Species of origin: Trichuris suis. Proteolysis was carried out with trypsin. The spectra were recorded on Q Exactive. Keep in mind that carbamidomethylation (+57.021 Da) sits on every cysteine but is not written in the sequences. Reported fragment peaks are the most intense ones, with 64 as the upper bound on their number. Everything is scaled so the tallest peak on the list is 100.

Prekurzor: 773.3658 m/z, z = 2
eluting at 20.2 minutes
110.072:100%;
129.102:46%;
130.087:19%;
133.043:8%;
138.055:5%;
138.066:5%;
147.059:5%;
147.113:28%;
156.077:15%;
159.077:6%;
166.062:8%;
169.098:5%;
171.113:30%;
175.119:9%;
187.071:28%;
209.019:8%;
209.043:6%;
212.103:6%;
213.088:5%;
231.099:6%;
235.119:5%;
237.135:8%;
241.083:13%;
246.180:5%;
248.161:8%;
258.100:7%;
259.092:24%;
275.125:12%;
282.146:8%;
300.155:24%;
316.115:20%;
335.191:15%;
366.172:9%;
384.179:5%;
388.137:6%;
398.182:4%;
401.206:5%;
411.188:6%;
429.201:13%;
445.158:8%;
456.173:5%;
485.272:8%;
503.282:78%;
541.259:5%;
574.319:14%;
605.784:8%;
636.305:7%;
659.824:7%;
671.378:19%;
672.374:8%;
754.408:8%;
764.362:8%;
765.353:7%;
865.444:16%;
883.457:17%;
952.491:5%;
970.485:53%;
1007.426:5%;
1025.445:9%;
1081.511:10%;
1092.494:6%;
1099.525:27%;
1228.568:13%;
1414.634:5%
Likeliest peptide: LGEEESETPAPASTK
Conf.: 0.99
Molecular formula: C64H104N16O28 | Theoretical neutral mass: 1544.7206 Da | Precursor error: -2.3 ppm | Share of listed intensity explained: 65% | Bonds covered: 9 of 14 | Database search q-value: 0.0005 | Order not shown by the fragments: L1-G2, E5-T8, P11-A12
Fragment matches:
* 503.282 = y5+
* 970.485 = y10-H2O+
* 129.102 = y1-H2O+
* 171.113 = b2+
* 187.071 = internal GE
* 147.113 = y1+
* 1099.525 = y11-H2O+
* 300.155 = b3+
* 259.092 = internal EE
* 316.115 = internal GEE
* 671.378 = y7+
* 130.087 = y1-NH3+
* 883.457 = y9-H2O+
* 335.191 = y3+
* 574.319 = y6+
* 241.083 = internal EE-H2O
* 1228.568 = y12-H2O+
* 429.201 = b4+
* 1025.445 = b10-H2O+
* 764.362 = p-H2O++
* 282.146 = b3-H2O+
* 754.408 = y8-H2O+
* 248.161 = y2+
* 485.272 = y5-H2O+
* 445.158 = internal GEEE
* 388.137 = internal EEE
* 231.099 = internal ET
* 411.188 = b4-H2O+
* 159.077 = internal AS
* 169.098 = internal PA
* 401.206 = a4+
* 213.088 = internal ET-H2O
* 1414.634 = y14-H2O+